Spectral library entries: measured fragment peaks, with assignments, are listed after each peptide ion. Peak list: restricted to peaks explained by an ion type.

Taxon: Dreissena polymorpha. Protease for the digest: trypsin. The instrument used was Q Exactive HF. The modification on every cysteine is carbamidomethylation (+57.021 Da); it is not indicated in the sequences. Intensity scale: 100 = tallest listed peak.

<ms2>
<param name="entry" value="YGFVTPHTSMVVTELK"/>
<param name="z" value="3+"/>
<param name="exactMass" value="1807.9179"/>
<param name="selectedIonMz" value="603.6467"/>
<peakList>
  <peak mz="129.102" intensity="15" assignment="y(1)-H2O+"/>
  <peak mz="130.086" intensity="8" assignment="y(1)-NH3+"/>
  <peak mz="136.076" intensity="100" assignment="imm(Y)"/>
  <peak mz="147.113" intensity="15" assignment="y(1)+"/>
  <peak mz="173.128" intensity="2" assignment="int VT-CO"/>
  <peak mz="177.102" intensity="8" assignment="int GF-CO"/>
  <peak mz="183.112" intensity="2" assignment="int VT-H2O"/>
  <peak mz="193.097" intensity="10" assignment="a(2)+"/>
  <peak mz="201.123" intensity="9" assignment="int VT"/>
  <peak mz="205.097" intensity="11" assignment="int GF"/>
  <peak mz="207.124" intensity="2" assignment="int PH-CO"/>
  <peak mz="219.150" intensity="7" assignment="int FV-CO"/>
  <peak mz="221.092" intensity="18" assignment="b(2)+"/>
  <peak mz="235.120" intensity="21" assignment="int PH"/>
  <peak mz="239.114" intensity="2" assignment="int HT"/>
  <peak mz="247.145" intensity="5" assignment="int FV"/>
  <peak mz="260.196" intensity="16" assignment="y(2)+"/>
  <peak mz="304.166" intensity="4" assignment="int GFV"/>
  <peak mz="336.167" intensity="2" assignment="int TPH"/>
  <peak mz="368.160" intensity="5" assignment="b(3)+"/>
  <peak mz="405.213" intensity="2" assignment="int GFVT"/>
  <peak mz="490.289" intensity="7" assignment="y(4)+"/>
  <peak mz="563.799" intensity="9" assignment="y(10)-H2O++"/>
  <peak mz="572.805" intensity="12" assignment="y(10)++"/>
  <peak mz="589.355" intensity="5" assignment="y(5)+"/>
  <peak mz="612.325" intensity="7" assignment="y(11)-H2O++"/>
  <peak mz="621.331" intensity="11" assignment="y(11)++"/>
  <peak mz="688.419" intensity="4" assignment="y(6)+"/>
  <peak mz="819.460" intensity="2" assignment="y(7)+"/>
  <peak mz="823.430" intensity="2" assignment="y(15)++"/>
  <peak mz="906.498" intensity="10" assignment="y(8)+"/>
  <peak mz="989.536" intensity="2" assignment="y(9)-H2O+"/>
  <peak mz="1007.543" intensity="16" assignment="y(9)+"/>
  <peak mz="1144.598" intensity="2" assignment="y(10)+"/>
  <peak mz="1241.650" intensity="12" assignment="y(11)+"/>
</peakList>
</ms2>
Certainty: very high, 99%

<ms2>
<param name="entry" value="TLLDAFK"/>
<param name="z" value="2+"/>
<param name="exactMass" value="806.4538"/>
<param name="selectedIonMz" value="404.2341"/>
<peakList>
  <peak mz="74.061" intensity="12" assignment="a(1)+"/>
  <peak mz="84.081" intensity="4" assignment="imm(K-NH3)"/>
  <peak mz="86.097" intensity="22" assignment="imm(L/I)"/>
  <peak mz="120.081" intensity="8" assignment="imm(F)"/>
  <peak mz="129.102" intensity="8" assignment="y(1)-H2O+"/>
  <peak mz="130.086" intensity="5" assignment="y(1)-NH3+"/>
  <peak mz="147.113" intensity="13" assignment="y(1)+"/>
  <peak mz="187.144" intensity="100" assignment="a(2)+"/>
  <peak mz="215.139" intensity="10" assignment="b(2)+"/>
  <peak mz="229.118" intensity="12" assignment="int LD"/>
  <peak mz="276.172" intensity="2" assignment="y(2)-H2O+"/>
  <peak mz="294.181" intensity="15" assignment="y(2)+"/>
  <peak mz="300.155" intensity="16" assignment="int LDA"/>
  <peak mz="365.217" intensity="13" assignment="y(3)+"/>
  <peak mz="480.245" intensity="8" assignment="y(4)+"/>
  <peak mz="593.328" intensity="18" assignment="y(5)+"/>
</peakList>
</ms2>
Certainty: very high, 99%

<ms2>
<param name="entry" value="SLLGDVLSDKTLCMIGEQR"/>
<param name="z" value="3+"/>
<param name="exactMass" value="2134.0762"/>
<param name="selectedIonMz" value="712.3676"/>
<peakList>
  <peak mz="171.113" intensity="6" assignment="int LG"/>
  <peak mz="173.128" intensity="100" assignment="a(2)+"/>
  <peak mz="175.119" intensity="26" assignment="y(1)+"/>
  <peak mz="197.128" intensity="8" assignment="int TL-H2O"/>
  <peak mz="201.123" intensity="46" assignment="b(2)+"/>
  <peak mz="215.138" intensity="26" assignment="int TL"/>
  <peak mz="216.135" intensity="13" assignment="int DK-CO"/>
  <peak mz="244.130" intensity="7" assignment="int DK"/>
  <peak mz="272.124" intensity="17" assignment="int GDV"/>
  <peak mz="286.140" intensity="29" assignment="int LGD"/>
  <peak mz="303.177" intensity="22" assignment="y(2)+"/>
  <peak mz="314.207" intensity="5" assignment="b(3)+"/>
  <peak mz="385.208" intensity="5" assignment="int LGDV"/>
  <peak mz="489.239" intensity="42" assignment="y(4)+"/>
  <peak mz="602.324" intensity="14" assignment="y(5)+"/>
  <peak mz="618.316" intensity="5" assignment="y(10)++"/>
  <peak mz="719.351" intensity="7" assignment="y(12)++"/>
  <peak mz="733.367" intensity="22" assignment="y(6)+"/>
  <peak mz="775.889" intensity="7" assignment="y(13)++"/>
  <peak mz="825.423" intensity="5" assignment="y(14)++"/>
  <peak mz="893.390" intensity="32" assignment="y(7)+"/>
  <peak mz="911.456" intensity="17" assignment="y(16)++"/>
  <peak mz="1006.481" intensity="25" assignment="y(8)+"/>
  <peak mz="1107.531" intensity="35" assignment="y(9)+"/>
  <peak mz="1235.621" intensity="7" assignment="y(10)+"/>
  <peak mz="1350.635" intensity="8" assignment="y(11)+"/>
  <peak mz="1437.686" intensity="20" assignment="y(12)+"/>
</peakList>
</ms2>
Certainty: very high, 99%

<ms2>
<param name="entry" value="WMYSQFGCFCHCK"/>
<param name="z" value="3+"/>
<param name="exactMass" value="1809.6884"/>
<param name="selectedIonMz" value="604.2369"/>
<peakList>
  <peak mz="129.102" intensity="19" assignment="y(1)-H2O+"/>
  <peak mz="130.086" intensity="10" assignment="y(1)-NH3+"/>
  <peak mz="133.043" intensity="14" assignment="imm(C(cam))"/>
  <peak mz="136.076" intensity="57" assignment="imm(Y)"/>
  <peak mz="147.113" intensity="12" assignment="y(1)+"/>
  <peak mz="159.092" intensity="100" assignment="imm(W)"/>
  <peak mz="216.098" intensity="29" assignment="int SQ"/>
  <peak mz="218.060" intensity="4" assignment="int GC"/>
  <peak mz="223.107" intensity="9" assignment="int YS-CO"/>
  <peak mz="251.102" intensity="4" assignment="int YS"/>
  <peak mz="267.116" intensity="28" assignment="int MY-CO"/>
  <peak mz="289.134" intensity="7" assignment="y(2)-H2O+"/>
  <peak mz="290.132" intensity="28" assignment="a(2)+"/>
  <peak mz="295.111" intensity="8" assignment="int MY"/>
  <peak mz="298.097" intensity="28" assignment="int CH"/>
  <peak mz="307.143" intensity="39" assignment="y(2)+"/>
  <peak mz="318.129" intensity="4" assignment="b(2)+"/>
  <peak mz="365.129" intensity="4" assignment="int FGC"/>
  <peak mz="444.202" intensity="32" assignment="y(3)+"/>
  <peak mz="558.218" intensity="12" assignment="y(8)++"/>
  <peak mz="568.221" intensity="4" assignment="b(4)+"/>
  <peak mz="751.297" intensity="23" assignment="y(5)+"/>
  <peak mz="911.333" intensity="12" assignment="y(6)+"/>
  <peak mz="968.352" intensity="58" assignment="y(7)+"/>
  <peak mz="1115.423" intensity="42" assignment="y(8)+"/>
  <peak mz="1226.456" intensity="7" assignment="y(9)-NH3+"/>
  <peak mz="1330.506" intensity="10" assignment="y(10)+"/>
</peakList>
</ms2>
Certainty: very high, 99%